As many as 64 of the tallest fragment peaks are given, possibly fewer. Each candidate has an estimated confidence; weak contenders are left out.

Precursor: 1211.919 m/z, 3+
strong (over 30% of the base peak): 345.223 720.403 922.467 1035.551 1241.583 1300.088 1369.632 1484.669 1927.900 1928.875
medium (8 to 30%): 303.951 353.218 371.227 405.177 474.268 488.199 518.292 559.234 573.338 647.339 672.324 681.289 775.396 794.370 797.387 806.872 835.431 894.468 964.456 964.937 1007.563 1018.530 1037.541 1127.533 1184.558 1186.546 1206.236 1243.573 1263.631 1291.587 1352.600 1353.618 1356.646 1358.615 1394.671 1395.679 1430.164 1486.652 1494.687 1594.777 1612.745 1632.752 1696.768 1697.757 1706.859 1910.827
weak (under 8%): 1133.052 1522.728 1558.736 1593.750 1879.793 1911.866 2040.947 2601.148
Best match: KIEFEQFLPMMQAISNNKDQGGYEDFVEGLR [0.99]
Formula: C161H245N41O51S2 | Monoisotopic mass: 3632.7280 Da | Precursor neutral mass: 3632.735 Da | Order taken from the database: K1-I2, P9-M10, S15-N17, G29-R31
Ion assignments: y(3) = 345.223; b(3)-H2O = 353.218; b(3) = 371.227; int. FEQ = 405.177; y(4) = 474.268; int. PMMQ = 488.199; b(4) = 518.292; int. PMMQA = 559.234; y(5) = 573.338; b(5) = 647.339; y(6) = 720.403; b(6) = 775.396; b(13)^2 = 797.387; y(14)^2 = 806.872; y(7) = 835.431; a(7) = 894.468; b(7) = 922.467; y(8) = 964.456; b(8)-NH3 = 1018.530; b(8) = 1035.551; y(9) = 1127.533; b(19)^2 = 1133.052; y(10) = 1184.558; prec-NH3^3 = 1206.236; y(11) = 1241.583; b(10) = 1263.631; y(23)-NH3^2 = 1291.587; y(23)^2 = 1300.088; y(12)-NH3 = 1352.600; y(24)^2 = 1356.646; y(12) = 1369.632; b(11) = 1394.671; b(11) isotope = 1395.679; y(25)^2 = 1430.164; y(13) = 1484.669; b(12) = 1522.728; y(27)^2 = 1558.736; b(13) = 1593.750; y(14)-H2O = 1594.777; y(14) = 1612.745; y(29)^2 = 1696.768; b(14) = 1706.859; y(17)-NH3 = 1910.827; y(17) = 1927.900; y(18) = 2040.947

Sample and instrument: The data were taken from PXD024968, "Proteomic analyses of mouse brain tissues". The sample originates from Mus musculus. Proteins were proteolysed with trypsin. Fragmentation was carried out by HCD, with Q Exactive HF as the instrument.